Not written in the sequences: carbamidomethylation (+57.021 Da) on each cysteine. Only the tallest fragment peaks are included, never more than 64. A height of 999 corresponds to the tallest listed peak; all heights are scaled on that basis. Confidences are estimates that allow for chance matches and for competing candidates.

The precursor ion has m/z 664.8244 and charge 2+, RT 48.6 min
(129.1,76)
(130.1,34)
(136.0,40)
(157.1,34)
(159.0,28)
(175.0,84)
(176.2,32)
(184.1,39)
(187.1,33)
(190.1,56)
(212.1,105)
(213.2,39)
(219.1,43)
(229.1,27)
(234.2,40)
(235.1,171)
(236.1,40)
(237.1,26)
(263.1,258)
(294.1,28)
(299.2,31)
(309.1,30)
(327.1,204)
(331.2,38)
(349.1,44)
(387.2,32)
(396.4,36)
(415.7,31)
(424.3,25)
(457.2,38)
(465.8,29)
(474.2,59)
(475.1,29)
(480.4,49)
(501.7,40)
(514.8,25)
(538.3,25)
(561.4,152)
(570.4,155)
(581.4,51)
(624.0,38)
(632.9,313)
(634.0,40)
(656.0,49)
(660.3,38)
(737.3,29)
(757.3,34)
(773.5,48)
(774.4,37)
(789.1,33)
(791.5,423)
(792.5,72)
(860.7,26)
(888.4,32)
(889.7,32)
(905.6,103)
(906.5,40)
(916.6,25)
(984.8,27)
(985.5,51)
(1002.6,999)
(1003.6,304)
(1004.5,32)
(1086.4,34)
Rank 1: [Acetyl]-M[Oxidation]HPNPLTFSAR
Probability correct: 0.99
Other possibilities: none found
Modified residues: acetylation on the N-terminus and oxidation on M1 | Monoisotopic mass: 1327.6343 Da | Error: -0.0 ppm | Cleavages seen: 7 of 10 | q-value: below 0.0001 | Neutral mass: 1327.634 Da | Order not shown by the fragments: P5-L6, F8-A10
Labelled peaks:
(129.1,76) "unknown"
(130.1,34) "unknown"
(136.0,40) "unknown"
(157.1,34) "unknown"
(159.0,28) "unknown"
(175.0,84) "y1"
(176.2,32) "unknown"
(184.1,39) "unknown"
(187.1,33) "unknown"
(190.1,56) "b1"
(212.1,105) "unknown"
(213.2,39) "unknown"
(219.1,43) "unknown"
(229.1,27) "y2-17"
(234.2,40) "unknown"
(235.1,171) "unknown"
(236.1,40) "unknown"
(237.1,26) "unknown"
(263.1,258) "unknown"
(294.1,28) "unknown"
(299.2,31) "a2"
(309.1,30) "b2-18"
(327.1,204) "b2"
(331.2,38) "unknown"
(349.1,44) "unknown"
(387.2,32) "unknown"
(396.4,36) "unknown"
(415.7,31) "unknown"
(424.3,25) "b3"
(457.2,38) "unknown"
(465.8,29) "unknown"
(474.2,59) "unknown"
(475.1,29) "unknown"
(480.4,49) "y4"
(501.7,40) "unknown"
(514.8,25) "unknown"
(538.3,25) "b4"
(561.4,152) "y10-18^2+"
(570.4,155) "y10^2+"
(581.4,51) "y5"
(624.0,38) "unknown"
(632.9,313) "unknown"
(634.0,40) "unknown"
(656.0,49) "unknown"
(660.3,38) "unknown"
(737.3,29) "unknown"
(757.3,34) "unknown"
(773.5,48) "y7-18"
(774.4,37) "unknown"
(789.1,33) "unknown"
(791.5,423) "y7"
(792.5,72) "y7 isotope"
(860.7,26) "unknown"
(888.4,32) "y8-17"
(889.7,32) "unknown"
(905.6,103) "y8"
(906.5,40) "y8 isotope"
(916.6,25) "unknown"
(984.8,27) "unknown"
(985.5,51) "y9-17"
(1002.6,999) "y9"
(1003.6,304) "y9 isotope"
(1004.5,32) "unknown"
(1086.4,34) "unknown"

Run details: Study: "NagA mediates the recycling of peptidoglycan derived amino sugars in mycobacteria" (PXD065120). Biological source: Mycolicibacterium smegmatis. The sample: material: whole cells; medium: Middlebrook 7H9; time: mid-exponential phase (OD600 0.8); genotype: nagA deletion mutant. The proteins were cleaved with trypsin. MS instrument: Orbitrap Fusion. MS2 resolution: low (0.5 m/z tolerance).